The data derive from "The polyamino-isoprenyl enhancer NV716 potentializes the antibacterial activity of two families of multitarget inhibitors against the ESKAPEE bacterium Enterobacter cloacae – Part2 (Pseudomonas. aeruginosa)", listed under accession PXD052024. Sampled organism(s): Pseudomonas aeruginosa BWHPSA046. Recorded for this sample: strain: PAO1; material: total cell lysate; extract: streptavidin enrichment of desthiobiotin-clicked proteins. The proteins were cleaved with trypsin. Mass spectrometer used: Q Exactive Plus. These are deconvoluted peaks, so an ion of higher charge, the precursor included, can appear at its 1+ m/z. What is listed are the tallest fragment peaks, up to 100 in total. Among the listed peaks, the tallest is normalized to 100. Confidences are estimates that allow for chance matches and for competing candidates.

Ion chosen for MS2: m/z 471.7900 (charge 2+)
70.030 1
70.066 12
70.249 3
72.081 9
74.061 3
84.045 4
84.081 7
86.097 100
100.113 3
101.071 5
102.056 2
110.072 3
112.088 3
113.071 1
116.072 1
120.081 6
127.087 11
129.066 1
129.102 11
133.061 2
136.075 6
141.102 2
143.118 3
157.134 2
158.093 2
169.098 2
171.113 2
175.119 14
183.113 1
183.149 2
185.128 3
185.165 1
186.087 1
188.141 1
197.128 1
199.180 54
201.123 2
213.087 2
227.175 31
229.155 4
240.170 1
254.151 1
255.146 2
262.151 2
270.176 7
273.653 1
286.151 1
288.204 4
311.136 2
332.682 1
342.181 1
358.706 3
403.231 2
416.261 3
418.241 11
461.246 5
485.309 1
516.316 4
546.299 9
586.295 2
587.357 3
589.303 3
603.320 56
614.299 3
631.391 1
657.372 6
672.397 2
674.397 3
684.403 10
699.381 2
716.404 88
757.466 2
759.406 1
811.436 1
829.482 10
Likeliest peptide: LLLGQGVSR (almost certain)
Formula: C41H75N13O12
Monoisotopic mass: 941.5658 Da
Cleavages seen: 7 of 8
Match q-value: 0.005
From protein: Chaperone protein ClpB (clpB, Q9HVN5)
Residues: 125-133
Taxon: Pseudomonas aeruginosa
Observed mass: 941.565 Da
Order not fixed by the main ion series: G6-V7
Fragment annotation:
72.081 → imm(V)
84.045 → imm(Q-NH3)
86.097 → imm(L/I)
101.071 → imm(Q)
112.088 → imm(R-NH3)
143.118 → internal-LG-CO
158.093 → y1-NH3
171.113 → internal-LG
175.119 → y1
186.087 → internal-GQ
199.180 → a2
227.175 → b2
262.151 → y2
273.653 → y5++
358.706 → y7++
418.241 → y4
546.299 → y5
586.295 → y6-NH3
603.320 → y6
699.381 → y7-NH3
716.404 → y7
829.482 → y8